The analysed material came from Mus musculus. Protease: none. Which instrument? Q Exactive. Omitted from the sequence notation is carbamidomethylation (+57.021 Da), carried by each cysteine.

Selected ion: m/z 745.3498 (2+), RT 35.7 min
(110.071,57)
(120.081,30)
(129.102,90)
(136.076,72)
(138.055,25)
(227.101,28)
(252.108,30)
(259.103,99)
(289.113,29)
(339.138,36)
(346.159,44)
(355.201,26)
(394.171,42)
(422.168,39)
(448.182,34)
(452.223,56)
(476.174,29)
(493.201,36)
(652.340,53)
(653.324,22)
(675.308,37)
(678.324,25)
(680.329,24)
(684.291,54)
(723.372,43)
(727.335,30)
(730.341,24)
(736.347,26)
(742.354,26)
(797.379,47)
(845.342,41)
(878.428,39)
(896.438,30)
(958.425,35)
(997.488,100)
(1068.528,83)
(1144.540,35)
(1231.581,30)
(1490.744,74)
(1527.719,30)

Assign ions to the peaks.
346.159 y3 +PET
684.291 y6 +SHN
797.379 y7 +I
896.438 y8 +V
997.488 y9 +T
1068.528 y10 +A
1231.581 y11 +Y
259.103 b3 +SGN
422.168 b4 +Y
493.201 b5 +A
1144.540 b11
878.428 y8-H2O
476.174 b5-NH3
675.308 b7-H2O
394.171 a4
736.347 prec-H2O^2
227.101 int PE
252.108 int HN
339.138 int SHN
452.223 int ISHN
110.071 imm H
136.076 imm Y

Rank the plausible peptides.
SGNYATVISHNPET, probability 99%